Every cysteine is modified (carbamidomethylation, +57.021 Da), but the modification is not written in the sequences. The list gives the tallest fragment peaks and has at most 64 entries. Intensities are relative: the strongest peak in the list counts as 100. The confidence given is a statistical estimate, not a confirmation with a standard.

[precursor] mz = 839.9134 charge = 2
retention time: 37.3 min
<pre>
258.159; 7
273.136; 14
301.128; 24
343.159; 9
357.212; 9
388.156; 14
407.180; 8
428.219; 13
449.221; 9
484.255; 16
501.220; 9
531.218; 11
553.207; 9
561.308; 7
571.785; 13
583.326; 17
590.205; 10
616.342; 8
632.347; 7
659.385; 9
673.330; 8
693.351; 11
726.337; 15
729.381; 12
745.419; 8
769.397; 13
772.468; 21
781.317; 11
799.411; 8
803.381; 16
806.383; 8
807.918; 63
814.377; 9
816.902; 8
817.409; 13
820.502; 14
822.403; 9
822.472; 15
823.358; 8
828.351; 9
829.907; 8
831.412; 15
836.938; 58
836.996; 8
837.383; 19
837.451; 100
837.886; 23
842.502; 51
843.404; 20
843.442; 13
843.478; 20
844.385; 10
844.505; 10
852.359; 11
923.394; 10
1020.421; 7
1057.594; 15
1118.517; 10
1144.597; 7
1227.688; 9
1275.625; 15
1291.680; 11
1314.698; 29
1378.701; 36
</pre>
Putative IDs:
1. HYSSM(ox)GLDLVNGTIR	0.90
Modified residues: oxidation on M5; Monoisotopic mass: 1677.8145 Da; Error: -1.3 ppm; Explained intensity: 25%; Cleavages seen: 5 of 14; Order not shown by the fragments: H1-Y2, S4-M5, G6-D8, V10-R15
Interpreted peaks:
| m/z | ion |
|---|---|
| 273.136 | a2 |
| 301.128 | b2 |
| 388.156 | b3 |
| 659.385 | y6 |
| 772.468 | y7 |
| 807.918 | precursor-CH4SO^2+ |
| 831.412 | precursor-NH3^2+ |
| 1057.594 | y10 |
| 1291.680 | y12 |
| 1314.698 | y13-CH4SO |
| 1378.701 | y13 |

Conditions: Sample organism: Arabidopsis thaliana. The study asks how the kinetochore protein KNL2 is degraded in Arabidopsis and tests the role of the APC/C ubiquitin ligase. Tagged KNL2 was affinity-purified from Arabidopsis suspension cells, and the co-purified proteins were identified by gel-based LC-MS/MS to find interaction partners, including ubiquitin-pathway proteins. Experimental condition: extract: IgG bead affinity purification, in-gel tryptic digest. Cleaved with trypsin. Note that the instrument was maXis.